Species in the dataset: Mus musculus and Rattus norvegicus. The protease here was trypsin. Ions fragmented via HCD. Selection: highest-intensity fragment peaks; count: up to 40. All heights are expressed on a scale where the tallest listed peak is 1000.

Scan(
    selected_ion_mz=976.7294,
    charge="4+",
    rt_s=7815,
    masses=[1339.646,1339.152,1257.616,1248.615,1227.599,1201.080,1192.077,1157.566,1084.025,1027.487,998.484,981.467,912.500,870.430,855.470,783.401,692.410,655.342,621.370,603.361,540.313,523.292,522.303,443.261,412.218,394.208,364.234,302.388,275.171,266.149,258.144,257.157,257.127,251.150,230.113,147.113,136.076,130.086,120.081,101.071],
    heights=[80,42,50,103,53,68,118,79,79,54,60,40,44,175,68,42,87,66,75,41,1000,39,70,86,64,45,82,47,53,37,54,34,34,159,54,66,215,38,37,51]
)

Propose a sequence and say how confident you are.
1. LHLGTVAYGLDSMDEVQSHIFSIYTQQSQDPPAQK	99%

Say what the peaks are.
147.113	y(1)
275.171	y(2)
443.261	y(4)
540.313	y(5)
655.342	y(6)
783.401	y(7)
870.430	y(8)
998.484	y(9)
251.150	b(2)
364.234	b(3)
522.303	b(5)
621.370	b(6)
692.410	b(7)
855.470	b(8)
912.500	b(9)
1027.487	b(19)^2
1084.025	b(20)^2
1157.566	b(21)^2
1201.080	b(22)^2
1257.616	b(23)^2
1339.152	b(24)^2
130.086	y(1)-NH3
257.157	y(2)-H2O
258.144	y(2)-NH3
523.292	y(5)-NH3
981.467	y(9)-NH3
603.361	b(6)-H2O
1192.077	b(22)-H2O^2
1248.615	b(23)-H2O^2
230.113	internal TQ
257.127	internal QQ
266.149	internal PPA
394.208	internal PPAQ
101.071	Imm-Q
120.081	Imm-F
136.076	Imm-Y
1339.646	b(24)^2 isotope

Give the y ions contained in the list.
y1, y2, y4, y5, y6, y7, y8 and y9.